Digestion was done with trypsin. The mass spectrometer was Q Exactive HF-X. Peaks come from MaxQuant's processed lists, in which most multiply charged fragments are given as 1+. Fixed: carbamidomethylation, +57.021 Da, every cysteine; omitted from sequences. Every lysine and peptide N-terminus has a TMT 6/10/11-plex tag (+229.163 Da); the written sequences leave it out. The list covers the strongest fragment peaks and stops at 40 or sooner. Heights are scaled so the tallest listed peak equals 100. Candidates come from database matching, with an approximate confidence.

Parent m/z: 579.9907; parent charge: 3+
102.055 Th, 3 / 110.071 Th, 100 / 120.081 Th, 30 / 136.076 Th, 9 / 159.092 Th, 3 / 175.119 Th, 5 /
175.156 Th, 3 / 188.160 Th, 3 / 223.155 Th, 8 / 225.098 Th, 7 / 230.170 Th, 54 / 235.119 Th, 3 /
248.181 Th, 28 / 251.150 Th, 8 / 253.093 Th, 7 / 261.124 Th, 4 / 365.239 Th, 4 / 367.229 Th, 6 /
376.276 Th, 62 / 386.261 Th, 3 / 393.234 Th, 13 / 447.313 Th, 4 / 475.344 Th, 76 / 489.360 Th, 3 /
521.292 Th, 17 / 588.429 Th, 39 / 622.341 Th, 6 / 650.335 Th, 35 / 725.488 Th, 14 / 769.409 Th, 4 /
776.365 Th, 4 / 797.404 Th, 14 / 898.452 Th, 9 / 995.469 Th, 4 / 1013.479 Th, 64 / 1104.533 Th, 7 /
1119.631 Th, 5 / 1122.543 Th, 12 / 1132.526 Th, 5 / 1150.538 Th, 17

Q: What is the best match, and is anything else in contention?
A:
1) YQEFTDHLVK	confident

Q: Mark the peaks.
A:
110.071 immonium H
475.344 y2
1013.479 b6
376.276 y1
230.170 whole tag
588.429 y3
650.335 b3
120.081 immonium F
1150.538 b7
521.292 b2
725.488 y4
797.404 b4
393.234 b1
1122.543 a7
136.076 immonium Y
898.452 b5
251.150 internal-HL
223.155 internal-HL-CO
225.098 internal-DH-CO
253.093 internal-DH
622.341 a3
1132.526 b7-H2O
769.409 a4
995.469 b6-H2O
365.239 a1
102.055 immonium E